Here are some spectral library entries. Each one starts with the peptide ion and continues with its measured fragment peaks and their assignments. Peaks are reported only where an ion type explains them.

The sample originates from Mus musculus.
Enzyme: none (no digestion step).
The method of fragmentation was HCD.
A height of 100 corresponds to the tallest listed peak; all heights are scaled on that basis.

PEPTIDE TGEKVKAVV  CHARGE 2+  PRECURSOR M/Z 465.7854
#1 102.06 9 "imm(E)"
#2 118.09 47 "y(1)"
#3 131.08 34 "a(2)"
#4 143.12 48 "internal-AV-CO"
#5 159.08 92 "b(2)"
#6 171.11 37 "internal-AV"
#7 187.07 14 "internal-GE"
#8 217.15 56 "y(2)"
#9 228.17 9 "internal-KV"
#10 260.12 12 "a(3)"
#11 288.12 24 "b(3)"
#12 299.21 12 "internal-VKA"
#13 348.71 61 "b(7)-H2O++"
#14 357.71 31 "b(7)++"
#15 377.75 11 "y(7)-H2O++"
#16 388.22 8 "a(4)"
#17 398.24 21 "b(8)-H2O++"
#18 398.28 10 "y(4)-H2O"
#19 407.25 100 "b(8)++"
#20 415.26 30 "y(8)++"
#21 416.21 18 "b(4)"
#22 416.29 18 "y(4)"
#23 456.78 16 "p-H2O++"
#24 497.27 18 "b(5)-H2O"
#25 515.28 40 "b(5)"
#26 515.36 16 "y(5)"
#27 643.38 23 "b(6)"
#28 643.45 22 "y(6)"
#29 696.40 26 "b(7)-H2O"
#30 714.42 48 "b(7)"
#31 813.48 19 "b(8)"
Reliability: very strong